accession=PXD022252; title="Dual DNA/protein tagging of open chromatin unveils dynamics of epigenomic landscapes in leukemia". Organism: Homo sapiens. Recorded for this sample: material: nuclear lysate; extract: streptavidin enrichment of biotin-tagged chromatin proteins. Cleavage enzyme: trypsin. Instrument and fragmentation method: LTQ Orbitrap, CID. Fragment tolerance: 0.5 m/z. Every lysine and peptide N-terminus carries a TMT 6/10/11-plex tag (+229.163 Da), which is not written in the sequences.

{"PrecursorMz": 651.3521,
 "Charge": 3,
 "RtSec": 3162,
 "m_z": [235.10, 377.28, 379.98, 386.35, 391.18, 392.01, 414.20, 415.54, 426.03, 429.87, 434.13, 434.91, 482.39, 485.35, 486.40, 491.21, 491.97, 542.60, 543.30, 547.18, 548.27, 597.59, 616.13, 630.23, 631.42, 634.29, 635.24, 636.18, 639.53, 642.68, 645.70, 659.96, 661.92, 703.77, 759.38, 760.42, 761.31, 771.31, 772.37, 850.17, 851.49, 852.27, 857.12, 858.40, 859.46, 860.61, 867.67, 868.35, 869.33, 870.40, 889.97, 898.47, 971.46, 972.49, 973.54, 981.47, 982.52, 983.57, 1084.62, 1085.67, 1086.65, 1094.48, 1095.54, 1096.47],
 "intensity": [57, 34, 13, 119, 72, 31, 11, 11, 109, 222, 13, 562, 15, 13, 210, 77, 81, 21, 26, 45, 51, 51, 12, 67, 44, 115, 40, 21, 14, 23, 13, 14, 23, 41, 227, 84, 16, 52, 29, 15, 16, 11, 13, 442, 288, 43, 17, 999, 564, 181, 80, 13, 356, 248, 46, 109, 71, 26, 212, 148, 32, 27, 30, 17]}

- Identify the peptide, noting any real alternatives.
  ALTDEVIIPHSGWER
Confidence: confident, 99%
Runners-up: none

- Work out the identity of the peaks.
  y7 = 868.35; y7 M+1 = 869.33; y7++ = 434.91; b6 = 858.40; b7 = 971.46; b6 M+1 = 859.46; b7 M+1 = 972.49; b5 = 759.38; b6++ = 429.87; b8 = 1084.62; b7++ = 486.40; b8 M+1 = 1085.67; a2 or y6++ = 386.35; y5 = 634.29; y8 = 981.47; b5 M+1 = 760.42; y8++ = 491.21; y8 M+1 = 982.52; b4 = 630.23; y6 = 771.31; y9++ = 548.27; y4 = 547.18; y5 M+1 = 635.24; y6 M+1 = 772.37; y9 = 1094.48; y11++ = 661.92

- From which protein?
  Catenin delta-1 (CTNND1, O60716), residues 496 to 510.

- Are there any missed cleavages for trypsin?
  There are none.